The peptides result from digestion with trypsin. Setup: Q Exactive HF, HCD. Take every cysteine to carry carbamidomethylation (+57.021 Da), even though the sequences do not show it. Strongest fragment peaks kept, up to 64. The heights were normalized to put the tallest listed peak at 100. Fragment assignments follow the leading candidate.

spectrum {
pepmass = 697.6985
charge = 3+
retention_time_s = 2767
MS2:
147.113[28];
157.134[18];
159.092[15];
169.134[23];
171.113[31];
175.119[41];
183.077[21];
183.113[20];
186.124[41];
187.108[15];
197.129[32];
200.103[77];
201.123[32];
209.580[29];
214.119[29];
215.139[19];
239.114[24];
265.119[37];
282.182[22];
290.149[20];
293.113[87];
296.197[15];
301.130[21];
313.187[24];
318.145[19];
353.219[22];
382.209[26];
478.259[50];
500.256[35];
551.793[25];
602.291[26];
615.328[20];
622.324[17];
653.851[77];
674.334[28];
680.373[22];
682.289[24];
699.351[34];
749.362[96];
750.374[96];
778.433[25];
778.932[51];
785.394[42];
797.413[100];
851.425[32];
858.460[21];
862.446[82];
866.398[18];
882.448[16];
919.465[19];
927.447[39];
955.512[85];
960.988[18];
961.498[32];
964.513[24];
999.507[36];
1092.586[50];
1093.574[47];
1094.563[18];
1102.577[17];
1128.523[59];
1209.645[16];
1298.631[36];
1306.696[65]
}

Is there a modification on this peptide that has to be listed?
No modification to report.

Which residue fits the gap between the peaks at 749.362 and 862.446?
The spacing comes out at 113.084. That corresponds to leucine or isoleucine (L/I), residue mass 113.084.

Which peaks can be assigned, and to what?
- y5+, 749.36
- y6+, 862.45
- y10++, 653.85
- y10+, 1306.70
- b11+, 1092.59
- b8+, 785.39
- y1+, 175.12
- y7+, 999.51
- y7++, 500.26
- b10-H2O+, 961.50
- b2+, 171.11
- y4+, 602.29
- b12++, 615.33
- y16++, 960.99
- b9+, 882.45
- y9+, 1209.65

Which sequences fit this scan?
GIGTGVHYPPIHLFTYYR
Match confidence: 0.99
Close rivals: none

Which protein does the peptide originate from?
DegT/DnrJ/EryC1/StrS aminotransferase family protein (H16_B1639, Q0K0Q0), residues 324 to 341.

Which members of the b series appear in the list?
b2, b8, b9, b11 and b12.